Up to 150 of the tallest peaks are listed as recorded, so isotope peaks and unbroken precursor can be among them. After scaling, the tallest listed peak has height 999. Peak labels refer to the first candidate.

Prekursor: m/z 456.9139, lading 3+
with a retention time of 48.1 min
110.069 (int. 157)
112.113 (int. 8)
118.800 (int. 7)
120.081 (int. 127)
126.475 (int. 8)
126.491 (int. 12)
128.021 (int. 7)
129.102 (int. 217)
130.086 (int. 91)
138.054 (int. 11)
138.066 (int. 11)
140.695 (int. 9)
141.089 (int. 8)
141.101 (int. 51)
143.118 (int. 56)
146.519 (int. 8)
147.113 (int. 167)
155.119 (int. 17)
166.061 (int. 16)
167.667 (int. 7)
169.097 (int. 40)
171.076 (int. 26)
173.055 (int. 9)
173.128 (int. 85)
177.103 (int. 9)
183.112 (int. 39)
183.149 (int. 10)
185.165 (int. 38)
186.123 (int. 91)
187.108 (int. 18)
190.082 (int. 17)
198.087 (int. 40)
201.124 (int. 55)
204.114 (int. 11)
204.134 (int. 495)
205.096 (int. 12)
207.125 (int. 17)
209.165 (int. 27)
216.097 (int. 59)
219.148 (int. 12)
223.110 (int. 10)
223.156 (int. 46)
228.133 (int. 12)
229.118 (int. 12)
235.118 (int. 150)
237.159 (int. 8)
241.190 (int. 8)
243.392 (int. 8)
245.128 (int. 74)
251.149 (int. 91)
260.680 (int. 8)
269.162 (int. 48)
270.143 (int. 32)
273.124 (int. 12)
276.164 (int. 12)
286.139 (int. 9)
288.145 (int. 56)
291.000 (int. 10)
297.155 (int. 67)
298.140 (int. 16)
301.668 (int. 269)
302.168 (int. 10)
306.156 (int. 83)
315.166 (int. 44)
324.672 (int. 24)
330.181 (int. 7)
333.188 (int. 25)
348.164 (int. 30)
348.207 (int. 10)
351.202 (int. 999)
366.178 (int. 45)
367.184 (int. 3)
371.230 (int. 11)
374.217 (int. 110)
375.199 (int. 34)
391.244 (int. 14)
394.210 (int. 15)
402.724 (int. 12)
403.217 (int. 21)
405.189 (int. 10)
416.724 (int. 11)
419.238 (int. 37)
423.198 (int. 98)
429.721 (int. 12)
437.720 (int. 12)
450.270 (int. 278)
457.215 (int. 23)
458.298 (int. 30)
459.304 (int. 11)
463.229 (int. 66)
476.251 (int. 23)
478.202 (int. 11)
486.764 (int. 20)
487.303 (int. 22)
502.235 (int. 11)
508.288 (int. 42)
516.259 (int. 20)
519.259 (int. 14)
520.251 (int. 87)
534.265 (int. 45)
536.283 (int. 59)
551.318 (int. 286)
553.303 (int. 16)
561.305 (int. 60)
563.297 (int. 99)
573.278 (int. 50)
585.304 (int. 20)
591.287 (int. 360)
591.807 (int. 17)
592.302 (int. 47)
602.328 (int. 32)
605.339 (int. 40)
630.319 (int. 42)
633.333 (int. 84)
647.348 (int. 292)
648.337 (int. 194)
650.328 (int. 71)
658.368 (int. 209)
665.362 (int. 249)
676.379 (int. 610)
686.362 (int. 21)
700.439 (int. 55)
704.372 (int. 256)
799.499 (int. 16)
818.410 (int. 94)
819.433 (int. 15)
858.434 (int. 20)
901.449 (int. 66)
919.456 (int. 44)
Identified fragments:
147.113 y1
204.134 y2
351.202 y3
450.270 y4
551.318 y5
276.164 y5++
665.362 y6
333.188 y6++
169.097 b2
306.156 b3
419.238 b4
534.265 b5
591.287 b6
704.372 b7
818.410 b8
919.456 b9
129.102 y1-H2O
130.086 y1-NH3
186.123 y2-H2O
187.108 y2-NH3
647.348 y6-H2O
648.337 y6-NH3
324.672 y6-NH3++
592.302 y11-NH3++
288.145 b3-H2O
516.259 b5-H2O
573.278 b6-H2O
686.362 b7-H2O
901.449 b9-H2O
141.101 a2
391.244 a4
563.297 a6
676.379 a7
173.055 int DG
173.128 int TV-CO
177.103 int FG-CO
183.112 int TV-H2O
198.087 int NT-H2O
201.124 int TV
205.096 int FG
207.125 int PH-CO
216.097 int NT
223.156 int HL-CO
228.133 int LN
229.118 int LD
235.118 int PH
251.149 int HL
286.139 int LDG
297.155 int NTV-H2O
315.166 int NTV
366.178 int HLD
423.198 int HLDG
463.229 int PHLD
520.251 int PHLDG
633.333 int PHLDGL
110.069 immonium H
120.081 immonium F
367.184 int HLD 13C
Likeliest peptide: APHLDGLNTVFGK
How sure: very strong, 99%
Lower-ranked matches: nothing close
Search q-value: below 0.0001 | Protein: Peptidyl-prolyl cis-trans isomerase-like 3 (SMACR_06252, A0A8S8ZBW8) | Species: Sordaria macrospora | Precursor neutral mass: 1367.720 Da | Residues whose order the peaks leave open: A1-P2

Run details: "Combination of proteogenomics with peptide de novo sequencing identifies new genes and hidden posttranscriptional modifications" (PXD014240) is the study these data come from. Organism: Sordaria macrospora. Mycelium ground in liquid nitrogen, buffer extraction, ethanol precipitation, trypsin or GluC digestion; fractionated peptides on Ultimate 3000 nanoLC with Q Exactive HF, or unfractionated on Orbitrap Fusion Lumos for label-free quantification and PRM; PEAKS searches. Sample details: strain: R19027 (wild type); genotype: wild type; genome: PRJNA391581; material: mycelium; time: 7 days; medium: BMM liquid medium; method: trypsin digestion, pH 8. Protein cleavage by trypsin.